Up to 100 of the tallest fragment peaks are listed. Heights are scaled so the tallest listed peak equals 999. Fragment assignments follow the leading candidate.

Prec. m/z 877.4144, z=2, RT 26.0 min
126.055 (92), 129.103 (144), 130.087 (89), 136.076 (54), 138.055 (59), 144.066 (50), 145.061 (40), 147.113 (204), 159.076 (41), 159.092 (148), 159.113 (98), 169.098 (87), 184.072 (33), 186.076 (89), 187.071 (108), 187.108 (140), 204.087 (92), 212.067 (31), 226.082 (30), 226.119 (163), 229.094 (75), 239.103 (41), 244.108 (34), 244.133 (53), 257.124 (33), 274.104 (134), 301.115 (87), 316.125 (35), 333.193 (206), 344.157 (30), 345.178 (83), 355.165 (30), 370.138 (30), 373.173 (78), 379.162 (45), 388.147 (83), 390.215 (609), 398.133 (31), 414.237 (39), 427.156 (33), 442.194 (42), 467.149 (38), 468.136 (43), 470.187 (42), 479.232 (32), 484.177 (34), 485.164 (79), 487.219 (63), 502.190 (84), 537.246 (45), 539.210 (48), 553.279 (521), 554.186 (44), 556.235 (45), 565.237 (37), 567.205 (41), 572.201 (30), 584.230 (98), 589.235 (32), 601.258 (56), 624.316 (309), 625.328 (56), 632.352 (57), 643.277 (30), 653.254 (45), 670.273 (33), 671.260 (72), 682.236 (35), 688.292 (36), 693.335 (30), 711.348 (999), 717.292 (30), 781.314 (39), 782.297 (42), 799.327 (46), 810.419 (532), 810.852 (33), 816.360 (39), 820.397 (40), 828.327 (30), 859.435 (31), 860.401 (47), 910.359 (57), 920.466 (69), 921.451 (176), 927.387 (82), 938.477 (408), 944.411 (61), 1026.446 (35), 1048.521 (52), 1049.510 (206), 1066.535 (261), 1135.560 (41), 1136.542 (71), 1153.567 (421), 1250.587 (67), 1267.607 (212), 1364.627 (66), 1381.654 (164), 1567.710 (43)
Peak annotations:
- 147.113: y1 +K
- 333.193: y2 +W
- 390.215: y3 +G
- 553.279: y4 +Y
- 624.316: y5 +A
- 711.348: y6 +S
- 810.419: y7 +V
- 938.477: y8 +Q
- 1066.535: y9 +Q
- 1153.567: y10 +S
- 1267.607: y11 +N
- 1381.654: y12 +N
- 1567.710: y14 +GE
- 187.108: b2 +VS
- 244.133: b3 +G
- 373.173: b4 +E
- 487.219: b5 +N
- 601.258: b6 +N
- 688.292: b7 +S
- 944.411: b9 +QQ
- 129.103: y1-H2O
- 130.087: y1-NH3
- 693.335: y6-H2O
- 920.466: y8-H2O
- 921.451: y8-NH3
- 1048.521: y9-H2O
- 1049.510: y9-NH3
- 1135.560: y10-H2O
- 1136.542: y10-NH3
- 1250.587: y11-NH3
- 169.098: b2-H2O
- 226.119: b3-H2O
- 355.165: b4-H2O
- 470.187: b5-NH3
- 584.230: b6-NH3
- 671.260: b7-NH3
- 799.327: b8-NH3
- 927.387: b9-NH3
- 1026.446: b10-NH3
- 159.113: a2
- 345.178: a4
- 145.061: internal SG
- 159.076: internal SA
- 187.071: internal GE
- 229.094: internal NN
- 244.108: internal GW
- 257.124: internal QQ
- 274.104: internal SGE
- 301.115: internal GEN
- 316.125: internal NNS
- 344.157: internal SQQ
- 379.162: internal SAYG
- 388.147: internal SGEN
- 136.076: imm Y
- 159.092: imm W
Proposed peptide: VSGENNSQQVSAYGWK (prob. 0.99)
Modified residues: none | Chemical formula: C75H112N22O27 | Calculated monoisotopic mass: 1752.8067 Da | Source protein: UTP--glucose-1-phosphate uridylyltransferase-like (LOC103516544, A0A3Q0JDB0) | Organism: Diaphorina citri | Observed mass: 1752.814 Da | Stretches of unproven order: V1-S2

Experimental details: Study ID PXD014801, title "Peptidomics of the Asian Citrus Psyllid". The sample comes from Diaphorina citri. These are peptides measured without any protease digest. Run on Orbitrap Fusion Lumos.